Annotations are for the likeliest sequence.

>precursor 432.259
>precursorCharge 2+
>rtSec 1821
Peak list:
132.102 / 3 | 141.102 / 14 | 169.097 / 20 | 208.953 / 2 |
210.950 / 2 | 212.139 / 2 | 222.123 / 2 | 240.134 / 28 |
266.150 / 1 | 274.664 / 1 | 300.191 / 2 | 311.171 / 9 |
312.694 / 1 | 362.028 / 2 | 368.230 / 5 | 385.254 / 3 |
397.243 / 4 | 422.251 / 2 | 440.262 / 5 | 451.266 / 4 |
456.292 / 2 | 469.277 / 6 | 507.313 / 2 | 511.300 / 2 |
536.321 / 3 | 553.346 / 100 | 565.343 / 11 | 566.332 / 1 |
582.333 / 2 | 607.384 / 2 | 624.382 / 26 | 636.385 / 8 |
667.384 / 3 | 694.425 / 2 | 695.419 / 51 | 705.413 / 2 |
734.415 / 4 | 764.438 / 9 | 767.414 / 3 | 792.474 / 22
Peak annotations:
y1 132.102
y3 385.254
y4 456.292
y5 553.346
y6 624.382
y6^2 312.694
y7 695.419
y8 792.474
b2 169.097
b3 240.134
b4 311.171
y3-NH3 368.230
y5-NH3 536.321
b3-H2O 222.123
a2 141.102
a3 212.139
int. PAP 266.150
int. PAPR 422.251
Peptide call: APAAPAPRL, 0.85
Mods: none
Matched intensity: 79%
Precursor neutral mass: 862.503 Da
Order not fixed by the main ion series: P7-R8

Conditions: Organism: Homo sapiens. Conditions of this sample: strain: C1R.B*07:02; material: B-lymphoblastoid cells; genotype: transfected with HLA-B*07:02; treatment: uninfected; extract: HLA class I peptides immunopurified with W6/32 antibody; fraction: pool 2. Data were acquired on peptides that had not been treated with a protease. The instrument used was Q Exactive.